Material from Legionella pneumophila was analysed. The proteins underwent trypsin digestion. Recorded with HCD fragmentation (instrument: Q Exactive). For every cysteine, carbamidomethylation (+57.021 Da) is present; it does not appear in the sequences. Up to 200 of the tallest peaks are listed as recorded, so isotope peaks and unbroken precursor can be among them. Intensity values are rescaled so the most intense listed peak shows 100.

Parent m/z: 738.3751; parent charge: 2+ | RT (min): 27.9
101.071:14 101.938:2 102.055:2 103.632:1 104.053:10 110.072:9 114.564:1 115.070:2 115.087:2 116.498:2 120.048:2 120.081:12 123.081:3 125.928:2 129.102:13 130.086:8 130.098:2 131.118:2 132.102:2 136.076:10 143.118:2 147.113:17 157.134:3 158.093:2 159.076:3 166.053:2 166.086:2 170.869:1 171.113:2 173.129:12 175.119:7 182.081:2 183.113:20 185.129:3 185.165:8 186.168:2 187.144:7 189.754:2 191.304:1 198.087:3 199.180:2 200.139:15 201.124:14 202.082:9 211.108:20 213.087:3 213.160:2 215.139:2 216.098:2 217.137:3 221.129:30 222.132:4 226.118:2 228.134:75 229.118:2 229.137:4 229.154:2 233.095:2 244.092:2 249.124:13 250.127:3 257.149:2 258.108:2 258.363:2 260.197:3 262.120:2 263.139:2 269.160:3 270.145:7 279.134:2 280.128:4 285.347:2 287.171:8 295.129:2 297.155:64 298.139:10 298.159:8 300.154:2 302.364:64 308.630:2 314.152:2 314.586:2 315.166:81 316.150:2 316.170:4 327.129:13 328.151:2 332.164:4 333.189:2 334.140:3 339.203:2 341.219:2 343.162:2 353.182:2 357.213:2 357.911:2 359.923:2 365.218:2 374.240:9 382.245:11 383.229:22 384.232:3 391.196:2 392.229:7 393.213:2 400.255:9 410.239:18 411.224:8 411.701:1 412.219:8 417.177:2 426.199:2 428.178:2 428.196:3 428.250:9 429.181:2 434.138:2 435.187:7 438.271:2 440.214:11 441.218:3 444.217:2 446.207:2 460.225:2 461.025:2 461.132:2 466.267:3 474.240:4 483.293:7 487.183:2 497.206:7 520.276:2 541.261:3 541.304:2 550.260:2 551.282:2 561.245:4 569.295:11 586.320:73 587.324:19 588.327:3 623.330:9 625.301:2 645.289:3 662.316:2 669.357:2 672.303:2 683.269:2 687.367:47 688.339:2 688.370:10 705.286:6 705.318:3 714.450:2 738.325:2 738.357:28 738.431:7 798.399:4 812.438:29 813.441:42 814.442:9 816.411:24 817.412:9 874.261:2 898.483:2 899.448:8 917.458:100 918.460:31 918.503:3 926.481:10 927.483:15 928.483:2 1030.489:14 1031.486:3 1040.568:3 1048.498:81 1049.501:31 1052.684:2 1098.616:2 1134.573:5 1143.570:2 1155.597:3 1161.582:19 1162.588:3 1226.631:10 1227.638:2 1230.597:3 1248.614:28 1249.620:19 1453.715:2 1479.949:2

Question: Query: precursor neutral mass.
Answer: The neutral mass is 1474.736 Da, from (m/z − 1.00728) × 2.

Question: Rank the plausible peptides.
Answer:
1. LNSLMTETPDNIK [0.99]

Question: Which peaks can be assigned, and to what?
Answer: 102.055 (immonium E), 104.053 (immonium M), 129.102 (y1-H2O), 130.086 (y1-NH3), 147.113 (y1), 173.129 (int SL-CO), 183.113 (int SL-H2O), 200.139 (a2), 201.124 (int SL), 202.082 (int NS), 211.108 (b2-NH3), 213.087 (int PD), 228.134 (b2), 229.137 (b2 M+1), 233.095 (int MT), 260.197 (y2), 287.171 (a3), 297.155 (b3-H2O), 298.139 (b3-NH3), 298.159 (b3-H2O M+1), 314.152 (int SLM-H2O), 315.166 (b3), 316.170 (b3 M+1), 327.129 (int PDN), 328.151 (int ETP), 332.164 (int SLM), 343.162 (int DNI), 357.213 (y3-NH3), 374.240 (y3), 400.255 (a4), 410.239 (b4-H2O), 411.224 (b4-NH3), 428.178 (int TPDN), 428.250 (b4), 440.214 (int PDNI), 441.218 (int PDNI M+1), 446.207 (int NSLM), 569.295 (y5-NH3), 586.320 (y5), 587.324 (y5 M+1), 588.327 (y5 M+2), 669.357 (y6-H2O), 687.367 (y6), 688.370 (y6 M+1), 798.399 (y7-H2O), 816.411 (y7), 817.412 (y7 M+1), 899.448 (y8-H2O), 917.458 (y8), 918.460 (y8 M+1), 1030.489 (y9-H2O), 1031.486 (y9-H2O M+1), 1048.498 (y9), 1049.501 (y9 M+1), 1143.570 (y10-H2O), 1161.582 (y10), 1162.588 (y10 M+1), 1230.597 (y11-H2O), 1248.614 (y11), 1249.620 (y11 M+1)